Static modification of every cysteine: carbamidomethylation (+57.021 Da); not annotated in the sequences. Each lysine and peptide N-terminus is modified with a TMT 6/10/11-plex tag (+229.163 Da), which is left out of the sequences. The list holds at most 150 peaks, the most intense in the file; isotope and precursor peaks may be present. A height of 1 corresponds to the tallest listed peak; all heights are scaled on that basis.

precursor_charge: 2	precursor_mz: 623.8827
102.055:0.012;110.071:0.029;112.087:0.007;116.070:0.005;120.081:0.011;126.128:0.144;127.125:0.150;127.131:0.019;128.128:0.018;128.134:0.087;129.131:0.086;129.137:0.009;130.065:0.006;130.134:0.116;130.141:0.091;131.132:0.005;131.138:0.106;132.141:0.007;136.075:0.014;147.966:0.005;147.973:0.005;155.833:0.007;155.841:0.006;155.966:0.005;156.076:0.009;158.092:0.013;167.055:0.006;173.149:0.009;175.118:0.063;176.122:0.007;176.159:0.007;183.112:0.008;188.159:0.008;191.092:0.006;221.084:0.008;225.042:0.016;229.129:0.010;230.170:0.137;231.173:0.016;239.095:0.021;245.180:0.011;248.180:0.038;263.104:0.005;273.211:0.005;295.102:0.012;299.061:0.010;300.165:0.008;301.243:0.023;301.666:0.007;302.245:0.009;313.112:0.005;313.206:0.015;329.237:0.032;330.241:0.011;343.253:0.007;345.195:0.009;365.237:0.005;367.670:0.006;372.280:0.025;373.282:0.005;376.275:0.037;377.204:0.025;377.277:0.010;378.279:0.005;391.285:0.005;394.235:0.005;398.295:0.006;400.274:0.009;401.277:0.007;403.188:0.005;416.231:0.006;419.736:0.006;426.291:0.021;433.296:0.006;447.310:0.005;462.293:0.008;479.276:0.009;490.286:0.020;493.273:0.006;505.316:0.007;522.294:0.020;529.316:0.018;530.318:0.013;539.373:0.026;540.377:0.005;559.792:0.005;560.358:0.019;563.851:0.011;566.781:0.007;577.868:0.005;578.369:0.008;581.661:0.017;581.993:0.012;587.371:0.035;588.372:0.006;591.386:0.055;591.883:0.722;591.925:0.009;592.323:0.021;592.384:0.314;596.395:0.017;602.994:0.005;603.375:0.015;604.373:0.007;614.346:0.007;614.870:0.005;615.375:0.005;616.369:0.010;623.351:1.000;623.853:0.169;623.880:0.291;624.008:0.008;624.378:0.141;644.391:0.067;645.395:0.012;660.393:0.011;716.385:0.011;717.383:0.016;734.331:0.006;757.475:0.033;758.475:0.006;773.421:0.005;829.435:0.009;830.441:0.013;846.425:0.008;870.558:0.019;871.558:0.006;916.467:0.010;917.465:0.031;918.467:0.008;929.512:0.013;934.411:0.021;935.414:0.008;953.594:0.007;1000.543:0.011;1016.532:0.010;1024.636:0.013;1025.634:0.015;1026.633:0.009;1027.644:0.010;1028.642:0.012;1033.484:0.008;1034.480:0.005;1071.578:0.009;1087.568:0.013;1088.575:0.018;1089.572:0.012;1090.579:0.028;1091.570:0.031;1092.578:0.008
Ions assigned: 126.128 = reporter, 127.125 = reporter, 127.131 = reporter, 128.128 = reporter, 128.134 = reporter, 129.131 = reporter, 129.137 = reporter, 130.134 = reporter, 130.141 = reporter, 131.132 = reporter, 131.138 = reporter, 132.141 = reporter isotope, 230.170 = cleaved tag, 231.173 = cleaved tag isotope, 376.275 = y1, 377.204 = b1, 377.277 = y1 isotope, 378.279 = y1 2nd isotope, 426.291 = b2-CH4SO, 433.296 = y2, 462.293 = a2, 490.286 = b2, 539.373 = b3-CH4SO, 540.377 = b3-CH4SO isotope, 587.371 = y4, 588.372 = y4 isotope, 591.883 = precursor-CH4SO++, 592.384 = precursor-CH4SO++ isotope, 596.395 = b4-CH4SO, 603.375 = b3, 604.373 = b3 isotope, 614.870 = precursor-H2O++, 615.375 = precursor-H2O++ isotope, 623.880 = precursor++, 624.378 = precursor++ isotope, 644.391 = y5, 645.395 = y5 isotope, 660.393 = b4, 757.475 = y6, 758.475 = y6 isotope, 870.558 = y7, 871.558 = y7 isotope
Peptide matches: {"M[+15.9949]IIGPGGK": 0.90}
Mods: oxidation on M1
Chemical formula: C50[13C]8H101N11[15N]2O14S
Monoisotopic mass: 1245.7521 Da
Bond coverage: 6 of 7
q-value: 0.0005
Source protein: Polyribonucleotide nucleotidyltransferase (pnp, A0ABX6NLN8)
Protein positions: 573-580
Species: Oceanidesulfovibrio marinus
Order not fixed by the main ion series: P5-G6
Probably mixed in: VAEWGGVAAR (2+, m/z 622.85): 175.118 = y1, 400.274 = b2, 529.316 = b3, 716.385 = y7, 829.435 = b6, 916.467 = y9

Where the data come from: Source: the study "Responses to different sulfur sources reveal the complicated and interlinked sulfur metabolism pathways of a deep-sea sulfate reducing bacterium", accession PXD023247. The sample was sourced from Oceanidesulfovibrio marinus. Conditions of this sample: run type: fraction series; strain: CS1; material: cells. The proteins underwent trypsin digestion. Spectra were recorded on Q Exactive Plus using HCD fragmentation.